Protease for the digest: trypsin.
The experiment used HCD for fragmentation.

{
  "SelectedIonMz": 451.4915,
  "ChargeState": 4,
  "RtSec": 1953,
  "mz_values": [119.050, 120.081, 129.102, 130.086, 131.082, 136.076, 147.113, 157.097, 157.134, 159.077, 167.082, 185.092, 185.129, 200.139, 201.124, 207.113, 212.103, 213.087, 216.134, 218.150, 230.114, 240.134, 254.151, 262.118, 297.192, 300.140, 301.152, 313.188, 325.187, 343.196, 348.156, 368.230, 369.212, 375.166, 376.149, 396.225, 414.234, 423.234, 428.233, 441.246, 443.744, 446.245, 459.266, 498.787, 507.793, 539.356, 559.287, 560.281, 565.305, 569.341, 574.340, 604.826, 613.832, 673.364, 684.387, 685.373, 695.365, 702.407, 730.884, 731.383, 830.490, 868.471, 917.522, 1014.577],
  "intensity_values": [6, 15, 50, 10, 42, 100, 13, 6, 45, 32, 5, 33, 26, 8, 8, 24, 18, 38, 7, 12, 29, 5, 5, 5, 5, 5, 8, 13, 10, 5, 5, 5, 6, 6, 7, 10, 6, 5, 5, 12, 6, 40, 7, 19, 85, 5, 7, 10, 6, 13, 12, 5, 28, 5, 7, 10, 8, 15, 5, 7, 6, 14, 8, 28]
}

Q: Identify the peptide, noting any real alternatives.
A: LASAAYPDPSKQKPMAK
Confidence: 99%
Runners-up: none

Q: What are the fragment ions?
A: 129.102 y(1)-H2O | 130.086 y(1)-NH3 | 131.082 int AS-CO | 136.076 immonium Y | 147.113 y(1) | 157.097 int PS-CO | 157.134 a(2) | 159.077 int AS | 167.082 int PS-H2O | 185.092 int PS | 185.129 b(2) | 200.139 y(2)-H2O | 201.124 y(2)-NH3 | 212.103 int ASA-H2O | 213.087 int PD | 216.134 int SK | 218.150 y(2) | 230.114 int ASA | 254.151 b(3)-H2O | 300.140 int PMA | 301.152 int ASAA | 313.188 int PSK | 325.187 b(4)-H2O | 343.196 b(4) | 376.149 int YPD | 396.225 b(5)-H2O | 414.234 b(5) | 428.233 y(4)-H2O | 441.246 int PSKQ | 446.245 y(4) | 459.266 y(8)²⁺ | 498.787 y(9)-H2O²⁺ | 507.793 y(9)²⁺ | 559.287 b(6)-H2O | 565.305 y(10)²⁺ | 569.341 int PSKQK | 574.340 y(5) | 604.826 y(11)-H2O²⁺ | 613.832 y(11)²⁺ | 685.373 y(6)-NH3 | 695.365 y(12)²⁺ | 730.884 y(13)²⁺ | 731.383 y(13)²⁺ iso1 | 830.490 y(7) | 917.522 y(8) | 1014.577 y(9)

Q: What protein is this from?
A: Tyrosine--tRNA ligase, cytoplasmic (YARS1, P54577), residues 336 to 352.

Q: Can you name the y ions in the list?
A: y1, y2, y4, y5, y7, y8, y9, y10, y11, y12 and y13.

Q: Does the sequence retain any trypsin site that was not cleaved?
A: 1 missed: after K11.

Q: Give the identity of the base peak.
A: The peak at m/z 136.076 belongs to immonium Y, i.e. the immonium ion of tyrosine.